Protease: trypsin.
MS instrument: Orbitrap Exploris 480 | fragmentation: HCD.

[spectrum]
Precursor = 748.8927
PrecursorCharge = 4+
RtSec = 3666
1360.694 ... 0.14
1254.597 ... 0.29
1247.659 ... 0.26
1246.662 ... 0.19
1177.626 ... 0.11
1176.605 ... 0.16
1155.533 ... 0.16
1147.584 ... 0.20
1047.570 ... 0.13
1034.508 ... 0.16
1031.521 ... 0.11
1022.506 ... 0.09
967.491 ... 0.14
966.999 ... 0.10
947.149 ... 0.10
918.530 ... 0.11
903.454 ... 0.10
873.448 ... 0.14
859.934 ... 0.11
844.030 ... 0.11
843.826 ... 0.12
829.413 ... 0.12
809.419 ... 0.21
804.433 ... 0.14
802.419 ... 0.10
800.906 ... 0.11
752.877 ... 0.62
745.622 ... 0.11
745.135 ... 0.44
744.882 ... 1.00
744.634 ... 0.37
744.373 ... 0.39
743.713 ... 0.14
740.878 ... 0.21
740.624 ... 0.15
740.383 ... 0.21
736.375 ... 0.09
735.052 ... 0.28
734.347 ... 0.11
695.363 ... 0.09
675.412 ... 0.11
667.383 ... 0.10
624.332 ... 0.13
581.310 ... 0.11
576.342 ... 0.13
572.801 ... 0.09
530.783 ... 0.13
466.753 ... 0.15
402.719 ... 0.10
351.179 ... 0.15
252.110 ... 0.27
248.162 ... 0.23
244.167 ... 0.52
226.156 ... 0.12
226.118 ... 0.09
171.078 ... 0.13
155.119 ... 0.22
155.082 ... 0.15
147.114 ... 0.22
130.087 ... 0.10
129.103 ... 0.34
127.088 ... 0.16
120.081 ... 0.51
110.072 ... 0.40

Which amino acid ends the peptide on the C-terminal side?
Lysine, K.

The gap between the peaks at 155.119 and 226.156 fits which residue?
The gap equals 71.037 and corresponds to alanine (A), which has a residue mass of 71.037.

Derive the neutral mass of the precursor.
2991.542 Da; that is (m/z − 1.00728) times 4.

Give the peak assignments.
y1 +K 147.114 | y2 +T 248.162 | y5 +NTL 576.342 | y6 +V 675.412 | y8 +DK 918.530 | y9 +E 1047.570 | y10 +E 1176.605 | y11 +A 1247.659 | y11++ 624.332 | y14++ +DLQ 802.419 | y15++ +D 859.934 | y17++ +TL 966.999 | b1 +[Delta:H(2)C(2)]-K 155.119 | b2 +A 226.156 | b6 667.383 | b7 +H 804.433 | b7++ 402.719 | b8++ +Q 466.753 | b9++ +Q 530.783 | b10++ +T 581.310 | b12++ +LD 695.363 | b13++ +D 752.877 | b14++ +L 809.419 | b15++ +Q 873.448 | y1-H2O 129.103 | y1-NH3 130.087 | y18-NH3++ 1022.506 | b10-NH3++ 572.801 | b14-NH3++ 800.906 | parent-NH3++++ 744.634 | immonium H 110.072 | parent-NH3++++ isotope 744.882 | parent-NH3++++ 2nd isotope 745.135

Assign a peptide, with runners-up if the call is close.
  [Delta:H(2)C(2)]-KALQEAHQQTLDDLQAEEDKVNTLTK	fairly high, 90%

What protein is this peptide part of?
Myosin heavy chain 4 (LOC107982410, L7N035, Anolis carolinensis), residues 998 to 1023 (other genes whose proteins hold it: 6).

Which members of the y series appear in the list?
y1, y2, y5, y6, y8, y9, y10, y11, y14, y15 and y17.

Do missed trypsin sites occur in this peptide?
2; cleavage was missed after K1 and K20.

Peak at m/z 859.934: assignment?
m/z: 859.934 | Ion: y15++ | Description: the last 15 residues (DDLQAEEDKVNTLTK), charge 2+